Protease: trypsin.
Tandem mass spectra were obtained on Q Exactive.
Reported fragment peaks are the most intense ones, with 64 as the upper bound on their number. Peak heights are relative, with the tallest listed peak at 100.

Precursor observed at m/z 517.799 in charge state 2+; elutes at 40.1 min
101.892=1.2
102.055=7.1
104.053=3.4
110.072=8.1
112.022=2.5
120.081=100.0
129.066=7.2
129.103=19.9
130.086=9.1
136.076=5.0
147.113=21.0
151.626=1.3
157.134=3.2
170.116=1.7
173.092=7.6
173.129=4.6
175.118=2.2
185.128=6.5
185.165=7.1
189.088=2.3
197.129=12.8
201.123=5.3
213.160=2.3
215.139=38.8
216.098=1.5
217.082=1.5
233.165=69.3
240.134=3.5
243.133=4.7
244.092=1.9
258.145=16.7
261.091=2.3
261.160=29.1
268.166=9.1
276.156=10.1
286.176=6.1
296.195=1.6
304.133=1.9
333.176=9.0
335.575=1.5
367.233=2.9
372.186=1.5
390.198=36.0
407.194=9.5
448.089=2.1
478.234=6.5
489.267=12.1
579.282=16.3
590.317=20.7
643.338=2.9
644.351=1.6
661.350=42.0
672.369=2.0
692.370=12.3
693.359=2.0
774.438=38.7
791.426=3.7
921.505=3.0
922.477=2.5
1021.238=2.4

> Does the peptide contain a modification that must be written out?
No, none.

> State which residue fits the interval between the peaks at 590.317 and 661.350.
A residue mass of 71.037, that of alanine (A), matches the observed gap of 71.033.

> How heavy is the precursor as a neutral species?
Mass (neutral) 1033.583 Da, computed as (m/z − 1.00728) × 2.

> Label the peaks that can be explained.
{"147.113": "y(1) +K", "276.156": "y(2) +E", "333.176": "y(3) +G", "390.198": "y(4) +G", "489.267": "y(5) +V", "590.317": "y(6) +T", "661.350": "y(7) +A", "774.438": "y(8) +I", "921.505": "y(9) +F", "261.160": "b(2) +LF", "129.103": "y(1)-H2O", "130.086": "y(1)-NH3", "258.145": "y(2)-H2O", "372.186": "y(4)-H2O", "643.338": "y(7)-H2O", "233.165": "a(2)", "157.134": "int. IA-CO", "173.092": "int. AT", "173.129": "int. TV-CO", "185.128": "int. IA", "201.123": "int. TV", "244.092": "int. GGE", "268.166": "int. IAT-H2O", "286.176": "int. IAT", "102.055": "immonium E", "120.081": "immonium F"}

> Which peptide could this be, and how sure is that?
LFIATVGGEK
Certainty: 99%

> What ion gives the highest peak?
The annotation at m/z 120.081 is immonium F, which stands for the immonium ion of phenylalanine.